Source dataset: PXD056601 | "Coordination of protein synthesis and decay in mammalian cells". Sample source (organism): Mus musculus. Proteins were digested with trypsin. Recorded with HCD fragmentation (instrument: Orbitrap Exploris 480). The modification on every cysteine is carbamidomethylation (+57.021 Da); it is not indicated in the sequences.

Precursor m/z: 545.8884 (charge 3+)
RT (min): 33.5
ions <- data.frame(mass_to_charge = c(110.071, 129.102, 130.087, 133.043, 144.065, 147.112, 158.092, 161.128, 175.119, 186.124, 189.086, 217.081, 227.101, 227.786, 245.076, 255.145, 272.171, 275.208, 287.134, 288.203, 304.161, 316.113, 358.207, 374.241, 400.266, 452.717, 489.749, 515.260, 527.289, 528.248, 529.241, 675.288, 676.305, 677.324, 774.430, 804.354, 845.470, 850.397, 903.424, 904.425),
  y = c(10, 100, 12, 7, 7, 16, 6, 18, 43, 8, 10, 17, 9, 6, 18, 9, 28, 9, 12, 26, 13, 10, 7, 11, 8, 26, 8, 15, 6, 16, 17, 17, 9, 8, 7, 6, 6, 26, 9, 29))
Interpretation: DTNKDEEECNEPR
P(correct): 90%
Modified residues: only the fixed ones
Monoisotopic mass: 1634.6478 Da
Error: -2.7 ppm
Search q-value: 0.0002
Protein: E3 ubiquitin-protein ligase HECTD1 (Hectd1, Q69ZR2)
Protein positions: 500-512
Annotated peaks:
* 175.119 = y1
* 272.171 = y2
* 217.081 = b2
* 675.288 = y5
* 515.260 = y4
* 189.086 = a2
* 255.145 = y2-NH3
* 133.043 = C(cam) immonium
* 158.092 = y1-NH3